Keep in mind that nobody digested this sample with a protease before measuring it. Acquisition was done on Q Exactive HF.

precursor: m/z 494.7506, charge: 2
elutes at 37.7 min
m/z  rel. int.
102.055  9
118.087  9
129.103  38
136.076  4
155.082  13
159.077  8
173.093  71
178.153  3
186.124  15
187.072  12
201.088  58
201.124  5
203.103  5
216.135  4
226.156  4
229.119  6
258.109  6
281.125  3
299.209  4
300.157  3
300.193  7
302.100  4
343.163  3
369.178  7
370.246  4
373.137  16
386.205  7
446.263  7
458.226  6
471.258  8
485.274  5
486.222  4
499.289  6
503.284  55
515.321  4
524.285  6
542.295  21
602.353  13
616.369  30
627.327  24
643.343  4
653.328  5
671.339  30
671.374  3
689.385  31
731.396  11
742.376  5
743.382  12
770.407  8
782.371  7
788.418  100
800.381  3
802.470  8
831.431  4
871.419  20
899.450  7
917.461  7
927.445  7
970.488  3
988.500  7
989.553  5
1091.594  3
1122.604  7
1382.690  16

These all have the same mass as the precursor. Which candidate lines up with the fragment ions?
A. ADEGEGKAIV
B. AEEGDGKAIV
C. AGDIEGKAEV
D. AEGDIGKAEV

Answer: D
A count of matched b and y ions gives 6 for A, 6 for B, 8 for C and 14 for D.

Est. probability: 0.99
Marked peaks: 118.087 y1, 446.263 y4, 503.284 y5, 616.369 y6, 731.396 y7, 788.418 y8, 917.461 y9, 201.088 b2, 258.109 b3, 373.137 b4, 486.222 b5, 671.339 b7, 742.376 b8, 871.419 b9, 229.119 y2-H2O, 300.157 y3-H2O, 485.274 y5-H2O, 770.407 y8-H2O, 899.450 y9-H2O, 653.328 b7-H2O, 173.093 a2, 458.226 a5, 643.343 a7, 988.500 precursor, 159.077 internal EG-CO, 186.124 internal GK, 187.072 internal EG, 299.209 internal IGK, 302.100 internal EGD, 343.163 internal GDIG, 370.246 internal IGKA, 386.205 internal GKAE, 102.055 imm(E)